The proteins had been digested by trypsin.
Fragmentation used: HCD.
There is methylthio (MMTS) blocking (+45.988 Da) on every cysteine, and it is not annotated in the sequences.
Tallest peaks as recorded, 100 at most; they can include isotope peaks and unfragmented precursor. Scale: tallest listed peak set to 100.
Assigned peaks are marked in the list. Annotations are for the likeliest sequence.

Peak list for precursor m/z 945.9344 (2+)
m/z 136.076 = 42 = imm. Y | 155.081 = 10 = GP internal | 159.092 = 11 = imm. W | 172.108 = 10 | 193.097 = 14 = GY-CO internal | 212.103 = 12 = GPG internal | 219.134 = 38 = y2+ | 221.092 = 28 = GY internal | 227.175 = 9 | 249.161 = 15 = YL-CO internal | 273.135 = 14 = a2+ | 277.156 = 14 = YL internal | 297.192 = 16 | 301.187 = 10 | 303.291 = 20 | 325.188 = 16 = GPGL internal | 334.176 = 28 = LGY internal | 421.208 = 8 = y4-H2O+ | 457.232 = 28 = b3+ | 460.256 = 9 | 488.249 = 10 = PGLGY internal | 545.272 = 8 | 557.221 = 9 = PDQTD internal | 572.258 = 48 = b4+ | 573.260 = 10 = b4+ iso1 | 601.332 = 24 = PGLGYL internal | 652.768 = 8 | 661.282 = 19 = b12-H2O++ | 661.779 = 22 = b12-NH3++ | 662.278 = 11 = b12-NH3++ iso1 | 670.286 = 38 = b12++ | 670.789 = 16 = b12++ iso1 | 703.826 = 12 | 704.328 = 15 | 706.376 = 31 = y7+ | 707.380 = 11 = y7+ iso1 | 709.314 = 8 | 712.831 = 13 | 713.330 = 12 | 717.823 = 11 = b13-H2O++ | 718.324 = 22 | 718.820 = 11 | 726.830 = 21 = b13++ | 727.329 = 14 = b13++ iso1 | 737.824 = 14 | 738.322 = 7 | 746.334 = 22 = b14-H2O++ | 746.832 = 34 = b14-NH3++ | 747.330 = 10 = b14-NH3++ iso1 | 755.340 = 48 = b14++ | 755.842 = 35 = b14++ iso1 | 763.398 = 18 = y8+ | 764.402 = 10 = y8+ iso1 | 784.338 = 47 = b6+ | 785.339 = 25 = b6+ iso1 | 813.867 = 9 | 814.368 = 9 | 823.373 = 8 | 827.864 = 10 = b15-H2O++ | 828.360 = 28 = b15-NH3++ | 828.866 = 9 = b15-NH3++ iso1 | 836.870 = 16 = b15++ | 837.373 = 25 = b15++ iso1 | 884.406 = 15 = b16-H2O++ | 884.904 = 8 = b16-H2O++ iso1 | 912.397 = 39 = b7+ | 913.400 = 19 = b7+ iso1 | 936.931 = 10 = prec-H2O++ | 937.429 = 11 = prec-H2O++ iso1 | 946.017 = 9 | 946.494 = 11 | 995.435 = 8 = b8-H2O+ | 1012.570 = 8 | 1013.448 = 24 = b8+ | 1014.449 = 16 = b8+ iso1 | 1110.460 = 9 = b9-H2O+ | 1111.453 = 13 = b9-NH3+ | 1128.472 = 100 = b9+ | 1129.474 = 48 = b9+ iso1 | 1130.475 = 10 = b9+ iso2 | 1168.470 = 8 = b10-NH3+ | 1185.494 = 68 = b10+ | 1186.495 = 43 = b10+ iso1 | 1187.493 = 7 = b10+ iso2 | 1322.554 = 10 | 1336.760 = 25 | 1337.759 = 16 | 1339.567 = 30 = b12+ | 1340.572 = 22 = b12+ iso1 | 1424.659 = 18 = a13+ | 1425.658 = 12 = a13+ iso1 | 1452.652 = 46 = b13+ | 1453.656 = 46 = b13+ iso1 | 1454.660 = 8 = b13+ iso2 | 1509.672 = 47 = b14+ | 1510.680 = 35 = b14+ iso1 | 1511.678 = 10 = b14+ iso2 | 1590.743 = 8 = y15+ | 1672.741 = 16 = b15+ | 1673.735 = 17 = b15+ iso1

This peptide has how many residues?
It contains 17 residues.

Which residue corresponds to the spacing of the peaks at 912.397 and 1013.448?
It works out to 101.051, which fits threonine (T) (residue mass 101.048).

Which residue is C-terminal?
S, serine.

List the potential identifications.
  NWRDPDQTDGPGLGYLS (near certain)